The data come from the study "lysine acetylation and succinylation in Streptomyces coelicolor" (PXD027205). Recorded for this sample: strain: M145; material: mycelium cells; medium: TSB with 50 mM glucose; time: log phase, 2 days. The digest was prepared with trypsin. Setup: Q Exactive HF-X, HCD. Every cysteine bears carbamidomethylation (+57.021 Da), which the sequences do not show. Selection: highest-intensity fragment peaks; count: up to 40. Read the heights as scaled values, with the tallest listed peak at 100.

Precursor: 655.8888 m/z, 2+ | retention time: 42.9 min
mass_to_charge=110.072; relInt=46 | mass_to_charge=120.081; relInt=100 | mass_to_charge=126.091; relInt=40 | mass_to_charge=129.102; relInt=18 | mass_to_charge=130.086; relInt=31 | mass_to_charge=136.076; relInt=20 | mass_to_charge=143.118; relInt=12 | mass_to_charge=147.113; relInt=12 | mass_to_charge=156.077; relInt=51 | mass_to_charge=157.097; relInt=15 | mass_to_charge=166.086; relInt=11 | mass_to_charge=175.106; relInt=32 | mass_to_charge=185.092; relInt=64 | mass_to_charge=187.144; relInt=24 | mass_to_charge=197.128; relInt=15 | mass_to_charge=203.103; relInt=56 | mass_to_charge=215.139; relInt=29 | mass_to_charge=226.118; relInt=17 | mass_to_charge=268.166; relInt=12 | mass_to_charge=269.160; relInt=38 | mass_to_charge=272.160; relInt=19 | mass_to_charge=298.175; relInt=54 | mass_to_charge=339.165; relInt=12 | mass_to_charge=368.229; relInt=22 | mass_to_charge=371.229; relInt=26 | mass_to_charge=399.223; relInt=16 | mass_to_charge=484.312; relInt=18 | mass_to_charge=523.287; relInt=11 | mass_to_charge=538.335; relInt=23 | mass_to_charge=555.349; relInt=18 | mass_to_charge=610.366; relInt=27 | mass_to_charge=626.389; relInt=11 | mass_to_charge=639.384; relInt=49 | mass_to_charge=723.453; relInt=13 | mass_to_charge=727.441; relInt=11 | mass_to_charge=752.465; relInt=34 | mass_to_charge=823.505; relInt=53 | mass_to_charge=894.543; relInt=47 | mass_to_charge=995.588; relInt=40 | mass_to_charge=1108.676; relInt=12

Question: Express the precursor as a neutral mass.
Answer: Using (m/z − 1.00728) × 2, the mass is 1309.763 Da.

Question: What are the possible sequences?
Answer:
- TTLTAAITK[+42.0106]VLH	99%

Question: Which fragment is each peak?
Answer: 110.07: immonium H, 126.09: immonium K(ac)-NH3, 143.12: immonium K(ac), 156.08: y1, 175.11: a2, 185.09: b2-H2O, 187.14: TL-CO internal, 197.13: TL-H2O internal, 203.10: b2, 215.14: TL internal, 269.16: y2, 272.16: TK[+42.0106] internal, 298.18: b3-H2O, 368.23: y3, 371.23: TK[+42.0106]V internal, 399.22: b4-H2O, 484.31: ITK[+42.0106]V internal, 538.34: y4, 639.38: y5, 752.47: y6, 823.51: y7, 894.54: y8, 995.59: y9, 1108.68: y10

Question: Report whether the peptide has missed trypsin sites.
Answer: No, none.

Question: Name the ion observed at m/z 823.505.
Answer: At m/z 823.505: y7, corresponding to the last 7 residues (AITKVLH), charge 1+.

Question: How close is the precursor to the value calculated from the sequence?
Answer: The mass error is +1.9 ppm, as the calculated m/z is 655.8876.